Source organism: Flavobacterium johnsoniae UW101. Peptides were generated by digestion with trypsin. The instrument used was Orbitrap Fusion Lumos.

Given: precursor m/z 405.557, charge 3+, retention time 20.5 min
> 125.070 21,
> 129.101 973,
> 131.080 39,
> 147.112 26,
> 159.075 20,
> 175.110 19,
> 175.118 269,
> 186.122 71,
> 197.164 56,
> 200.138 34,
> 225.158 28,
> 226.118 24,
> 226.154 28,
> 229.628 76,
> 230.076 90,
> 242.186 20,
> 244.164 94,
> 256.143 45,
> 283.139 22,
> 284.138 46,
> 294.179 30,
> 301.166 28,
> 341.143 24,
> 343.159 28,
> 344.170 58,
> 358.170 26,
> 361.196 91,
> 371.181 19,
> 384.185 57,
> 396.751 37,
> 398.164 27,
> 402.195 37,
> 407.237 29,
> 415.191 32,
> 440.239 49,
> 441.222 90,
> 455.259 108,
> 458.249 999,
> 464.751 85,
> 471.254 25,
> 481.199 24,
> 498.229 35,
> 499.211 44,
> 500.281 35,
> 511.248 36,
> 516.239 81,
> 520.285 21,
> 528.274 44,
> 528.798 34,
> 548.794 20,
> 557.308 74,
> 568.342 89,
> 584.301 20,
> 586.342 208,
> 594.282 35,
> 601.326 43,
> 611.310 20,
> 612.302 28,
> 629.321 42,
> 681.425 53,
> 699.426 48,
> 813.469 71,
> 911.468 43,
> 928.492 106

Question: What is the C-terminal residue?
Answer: Arginine, symbol R.

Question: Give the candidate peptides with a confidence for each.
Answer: TGKDNIKPWR
Confidence: 99%

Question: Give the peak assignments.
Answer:
131.080 a(2)
159.075 b(2)
175.118 y(1)
186.122 GK internal
226.154 KP internal
229.628 y(3)^2
230.076 DN internal
242.186 IK internal
256.143 PW-CO internal
284.138 PW internal
343.159 DNI internal
344.170 y(2)-NH3
358.170 KDN internal
361.196 y(2)
384.185 b(4)-H2O
402.195 b(4)
407.237 y(6)^2
415.191 GKDN internal
440.239 y(3)-H2O
441.222 y(3)-NH3
458.249 y(3)
464.751 y(7)^2
471.254 KDNI internal
498.229 b(5)-H2O
499.211 b(5)-NH3
516.239 b(5)
520.285 y(8)-NH3^2
528.798 y(8)^2
548.794 y(9)-NH3^2
557.308 y(9)^2
586.342 y(4)
601.326 a(6)
611.310 b(6)-H2O
629.321 b(6)
699.426 y(5)
813.469 y(6)
911.468 y(7)-NH3
928.492 y(7)

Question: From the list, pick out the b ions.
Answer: b2, b4, b5 and b6.

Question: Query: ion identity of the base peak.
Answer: The signal at m/z 458.249 is annotated y(3): the last 3 residues (PWR), charge 1+.